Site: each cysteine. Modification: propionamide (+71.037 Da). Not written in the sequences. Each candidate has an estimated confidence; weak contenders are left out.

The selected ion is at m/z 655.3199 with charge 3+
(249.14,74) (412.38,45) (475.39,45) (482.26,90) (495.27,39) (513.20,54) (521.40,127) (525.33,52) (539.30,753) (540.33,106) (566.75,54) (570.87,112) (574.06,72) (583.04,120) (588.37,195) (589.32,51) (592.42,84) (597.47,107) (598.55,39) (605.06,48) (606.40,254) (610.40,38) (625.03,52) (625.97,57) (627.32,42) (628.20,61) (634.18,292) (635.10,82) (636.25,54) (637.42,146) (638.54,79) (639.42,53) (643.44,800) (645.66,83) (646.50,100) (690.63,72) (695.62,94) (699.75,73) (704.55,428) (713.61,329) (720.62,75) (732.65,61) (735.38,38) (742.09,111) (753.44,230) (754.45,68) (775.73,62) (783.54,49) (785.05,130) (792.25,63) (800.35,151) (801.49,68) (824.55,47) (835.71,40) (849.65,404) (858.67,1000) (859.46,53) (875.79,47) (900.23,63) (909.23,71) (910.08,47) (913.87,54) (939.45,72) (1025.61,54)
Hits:
- FTFEKFPGADATLGTSM[Oxidation]K, near certain, 99%
PTMs: oxidation on M17
Monoisotopic mass: 1962.9397 Da
Explained intensity: 58%
Bonds covered: 9 of 17
Order not fixed by the main ion series: F1-T2, K5-F6, P7-A9, T12-L13, T15-K18
Annotation: y(4) = 482.26; y(5) = 539.30; y(7) = 753.44; y(8) = 824.55; y(9) = 939.45; y(12)++ = 583.04; y(14)++ = 720.62; y(15)++ = 785.05; y(16)++ = 858.67; b(2) = 249.14; b(6) = 800.35; b(9) = 1025.61; b(10)++ = 570.87; b(13)++ = 713.61; b(14)++ = 742.09; y(5)-H2O = 521.40; y(7)-H2O = 735.38; y(16)-H2O++ = 849.65; b(11)-H2O++ = 597.47; b(13)-H2O++ = 704.55; b(11)++ or y(17)+++ = 606.40; y(5) M+1 = 540.33; y(7) M+1 = 754.45; b(6) M+1 = 801.49

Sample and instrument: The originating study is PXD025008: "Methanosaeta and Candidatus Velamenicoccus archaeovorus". The sample: run type: fraction series; organism: Methanosaeta and Candidatus Velamenicoccus archaeovorus (enrichment culture); material: cells; medium: methanogenic medium with limonene as carbon source; extract: 10 000 S pellet (10kS cells); fraction: gel slice 02. The protease used was trypsin. How were the spectra acquired? On LTQ Orbitrap Velos, using CID. Expect fragment mass errors of up to 0.5 m/z.